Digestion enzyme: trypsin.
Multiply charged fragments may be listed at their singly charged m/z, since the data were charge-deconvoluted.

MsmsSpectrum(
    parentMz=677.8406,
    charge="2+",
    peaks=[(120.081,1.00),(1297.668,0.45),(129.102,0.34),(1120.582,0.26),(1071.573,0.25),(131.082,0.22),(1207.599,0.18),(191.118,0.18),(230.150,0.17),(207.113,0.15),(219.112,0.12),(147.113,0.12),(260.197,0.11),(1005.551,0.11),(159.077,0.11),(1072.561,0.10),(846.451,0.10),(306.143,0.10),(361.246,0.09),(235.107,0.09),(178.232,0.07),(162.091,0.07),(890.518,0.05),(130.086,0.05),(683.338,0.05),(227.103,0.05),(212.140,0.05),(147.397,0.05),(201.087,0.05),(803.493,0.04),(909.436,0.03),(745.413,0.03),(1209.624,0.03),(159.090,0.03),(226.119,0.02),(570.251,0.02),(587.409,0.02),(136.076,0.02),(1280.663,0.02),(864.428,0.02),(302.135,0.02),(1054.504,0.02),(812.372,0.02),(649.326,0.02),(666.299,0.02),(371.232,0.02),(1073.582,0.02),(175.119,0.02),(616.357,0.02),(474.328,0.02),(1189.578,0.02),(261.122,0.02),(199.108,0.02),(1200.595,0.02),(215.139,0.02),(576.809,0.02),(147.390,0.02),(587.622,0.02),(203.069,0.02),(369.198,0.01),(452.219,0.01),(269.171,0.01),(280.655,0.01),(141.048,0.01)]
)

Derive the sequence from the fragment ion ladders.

The precursor, m/z 677.8406 with charge state 2+, has neutral mass 1353.667 Da.

From a start of water plus a proton (19.018), the y ions read from the C-terminal end:
y1 147.113: +128.095 = K
y2 260.197: +113.084 = L/I
y3 361.246: +101.049 = T
y4 474.328: +113.082 = L/I
y5 587.409: +113.081 = L/I
y7 803.493: +216.084 = tentatively D + T, or E + S, order unknown
y8 890.518: +87.025 = S
y9 1005.551: +115.033 = D
y10 1120.582: +115.031 = D
y11 1207.599: +87.017 = S
Whole peptide (MH+) minus the last y ion: 147.07 = F

Partial sequence: FSDDS<216.084>LLTLK. Mass does not tell L from I, so L stands for either.

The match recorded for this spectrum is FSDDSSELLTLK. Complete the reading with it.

The gap of 216.084 is SE, calculated 216.075.
The whole peptide comes to 1353.666 Da, against 1353.667 measured.

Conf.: 99%
Labelled peaks: immonium F (120.08), y(1)-H2O (129.10), y(1)-NH3 (130.09), y(1) (147.11), internal SD (203.07), a(2) (207.11), internal LT (215.14), b(2) (235.11), y(2) (260.20), y(3) (361.25), y(4) (474.33), y(5) (587.41), y(7) (803.49), y(8) (890.52), y(9) (1005.55), y(10) (1120.58), y(11)-H2O (1189.58), y(11) (1207.60)